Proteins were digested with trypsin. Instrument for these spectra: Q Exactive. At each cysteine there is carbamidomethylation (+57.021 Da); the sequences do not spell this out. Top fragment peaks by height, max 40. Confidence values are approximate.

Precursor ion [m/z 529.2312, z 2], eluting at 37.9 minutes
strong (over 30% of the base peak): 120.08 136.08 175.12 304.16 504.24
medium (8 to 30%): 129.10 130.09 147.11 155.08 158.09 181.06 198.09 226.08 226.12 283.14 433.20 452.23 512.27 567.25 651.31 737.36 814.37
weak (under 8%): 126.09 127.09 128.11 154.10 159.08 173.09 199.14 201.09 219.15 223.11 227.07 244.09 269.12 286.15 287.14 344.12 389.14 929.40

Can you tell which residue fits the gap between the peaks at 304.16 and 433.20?
A difference of 129.04 is observed; it matches glutamate (E), residue mass 129.04.

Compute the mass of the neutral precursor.
Mass (neutral) 1056.448 Da, computed as (m/z − 1.00728) × 2.

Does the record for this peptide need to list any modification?
Yes. Present: deamidation on N2.

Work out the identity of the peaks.
y1 at 175.12 | y2 at 304.16 | y3 at 433.20 | y4 at 504.24 | y5 at 651.31 | y6 at 814.37 | y7 at 929.40 | b2 at 244.09 | y1-NH3 at 158.09 | y2-H2O at 286.15 | y2-NH3 at 287.14 | b2-H2O at 226.08 | b2-NH3 at 227.07 | b3-H2O at 389.14 | int. AE-CO at 173.09 | int. AE at 201.09 | immonium F at 120.08 | immonium Y at 136.08

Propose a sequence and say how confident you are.
QN[+0.9840]YFAEER (confidence 95%)

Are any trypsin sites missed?
The peptide contains none.

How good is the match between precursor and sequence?
With a calculated m/z of 529.2329, the error comes to -3.2 ppm.

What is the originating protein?
Glycine reductase complex selenoprotein GrdB2 (grdB-2, Q73KU8), residues 177 to 184.